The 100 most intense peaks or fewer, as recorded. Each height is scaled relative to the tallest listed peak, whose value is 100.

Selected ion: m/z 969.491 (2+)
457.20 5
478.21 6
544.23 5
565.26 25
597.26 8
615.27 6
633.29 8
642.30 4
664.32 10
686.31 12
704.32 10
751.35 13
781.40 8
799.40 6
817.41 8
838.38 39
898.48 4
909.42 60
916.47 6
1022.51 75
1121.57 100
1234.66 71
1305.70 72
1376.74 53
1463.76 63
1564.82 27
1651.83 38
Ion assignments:
1121.57 y11
1022.51 y10
1305.70 y13
1234.66 y12
1463.76 y15
909.42 y9
1376.74 y14
838.38 y8
1651.83 y17
1564.82 y16
751.35 y7
686.31 b8-H2O
704.32 b8
664.32 y6
817.41 b9
633.29 b7
615.27 b7-H2O
799.40 b9-H2O
916.47 b10
478.21 y4
544.23 b6-H2O
457.20 b5-H2O
898.48 b10-H2O
Top candidate: ASQSTSAAIVLASSVSDESK
Certainty: 99%
Runners-up: n/a
Modified residues: none | Formula: C79H136N22O34 | Monoisotopic mass: 1936.9589 Da | Intensity explained: 94% | Backbone bonds with an ion: 13 of 19

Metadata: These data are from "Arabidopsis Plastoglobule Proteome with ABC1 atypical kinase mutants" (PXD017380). The specimen is from Arabidopsis thaliana. Sample details: strain: Col-0; time: 2.5 weeks growth; medium: soil, 16 hour photoperiod. Digested with trypsin. Note that the instrument was Q Exactive.